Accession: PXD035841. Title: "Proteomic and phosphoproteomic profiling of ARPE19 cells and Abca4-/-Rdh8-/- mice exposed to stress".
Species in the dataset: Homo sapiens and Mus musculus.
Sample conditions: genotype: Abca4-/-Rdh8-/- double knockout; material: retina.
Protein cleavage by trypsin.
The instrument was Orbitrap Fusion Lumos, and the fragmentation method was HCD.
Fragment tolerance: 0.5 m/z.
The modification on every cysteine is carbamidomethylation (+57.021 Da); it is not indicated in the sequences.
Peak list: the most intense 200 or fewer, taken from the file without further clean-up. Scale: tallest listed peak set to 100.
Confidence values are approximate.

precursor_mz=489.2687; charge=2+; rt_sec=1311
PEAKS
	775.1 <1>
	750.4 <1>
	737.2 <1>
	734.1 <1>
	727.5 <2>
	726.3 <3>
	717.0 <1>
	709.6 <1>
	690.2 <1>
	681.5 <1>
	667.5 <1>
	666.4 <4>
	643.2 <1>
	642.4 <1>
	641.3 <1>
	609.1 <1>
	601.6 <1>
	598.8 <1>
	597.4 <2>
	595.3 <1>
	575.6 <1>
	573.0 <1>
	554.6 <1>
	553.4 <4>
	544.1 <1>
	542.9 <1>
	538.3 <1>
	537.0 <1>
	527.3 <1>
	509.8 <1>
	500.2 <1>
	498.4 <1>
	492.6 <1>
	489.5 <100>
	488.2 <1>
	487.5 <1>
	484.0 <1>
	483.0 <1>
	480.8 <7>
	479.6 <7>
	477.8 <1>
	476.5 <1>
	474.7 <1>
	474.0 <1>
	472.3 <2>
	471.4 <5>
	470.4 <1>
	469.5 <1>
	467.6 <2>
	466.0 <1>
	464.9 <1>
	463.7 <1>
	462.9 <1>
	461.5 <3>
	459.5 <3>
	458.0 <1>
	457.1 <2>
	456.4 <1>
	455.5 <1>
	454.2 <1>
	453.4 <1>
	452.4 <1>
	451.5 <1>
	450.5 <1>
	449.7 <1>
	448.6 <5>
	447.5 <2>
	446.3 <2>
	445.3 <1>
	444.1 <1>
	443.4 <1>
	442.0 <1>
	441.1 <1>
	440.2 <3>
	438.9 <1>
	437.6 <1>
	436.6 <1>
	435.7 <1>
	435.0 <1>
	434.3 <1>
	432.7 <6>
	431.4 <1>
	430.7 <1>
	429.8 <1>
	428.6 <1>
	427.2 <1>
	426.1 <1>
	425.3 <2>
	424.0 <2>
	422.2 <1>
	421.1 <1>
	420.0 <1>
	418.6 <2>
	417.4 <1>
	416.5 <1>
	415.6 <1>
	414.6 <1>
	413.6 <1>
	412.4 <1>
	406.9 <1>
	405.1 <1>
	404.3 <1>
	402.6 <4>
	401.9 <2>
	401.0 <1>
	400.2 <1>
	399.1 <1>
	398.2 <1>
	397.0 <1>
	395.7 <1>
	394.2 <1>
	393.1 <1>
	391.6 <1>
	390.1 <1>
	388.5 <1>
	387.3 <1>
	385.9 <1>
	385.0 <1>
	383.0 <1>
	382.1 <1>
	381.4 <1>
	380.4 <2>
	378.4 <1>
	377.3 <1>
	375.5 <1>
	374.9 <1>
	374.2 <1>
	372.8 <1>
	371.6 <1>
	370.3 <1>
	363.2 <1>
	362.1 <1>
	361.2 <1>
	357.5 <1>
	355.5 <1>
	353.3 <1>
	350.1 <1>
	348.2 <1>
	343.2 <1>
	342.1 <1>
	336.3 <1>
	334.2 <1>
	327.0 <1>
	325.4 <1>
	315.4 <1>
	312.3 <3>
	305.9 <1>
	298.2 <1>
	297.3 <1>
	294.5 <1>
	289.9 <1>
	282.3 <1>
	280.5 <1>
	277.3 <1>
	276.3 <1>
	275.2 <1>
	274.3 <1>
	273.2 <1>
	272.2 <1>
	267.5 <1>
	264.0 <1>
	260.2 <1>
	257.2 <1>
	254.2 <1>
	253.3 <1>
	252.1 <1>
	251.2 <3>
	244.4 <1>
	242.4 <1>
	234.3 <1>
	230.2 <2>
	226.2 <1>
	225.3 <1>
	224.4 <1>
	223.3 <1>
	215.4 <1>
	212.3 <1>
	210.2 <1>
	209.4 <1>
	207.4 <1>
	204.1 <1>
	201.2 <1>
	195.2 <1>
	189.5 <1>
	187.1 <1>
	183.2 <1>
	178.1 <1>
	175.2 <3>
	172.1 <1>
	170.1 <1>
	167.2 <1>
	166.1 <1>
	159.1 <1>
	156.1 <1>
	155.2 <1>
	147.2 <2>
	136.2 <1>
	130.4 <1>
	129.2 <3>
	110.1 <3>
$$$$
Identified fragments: y2 (312.3), y3 (440.2), y4 (553.4), y5 (666.4), b4 (425.3), b5 (538.3), a2 (147.2), H immonium (110.1), y3 M+1 (441.1), y4 M+1 (554.6), y5 M+1 (667.5)
First choice: SSHLIQHR
Probability correct: 99%
Modified residues: none
Elemental formula: C41H68N16O12
Calculated monoisotopic mass: 976.5203 Da
Error: +2.6 ppm
Matched intensity: 8%
Bonds covered: 4 of 7
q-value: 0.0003
Stretches of unproven order: S1-H3, H7-R8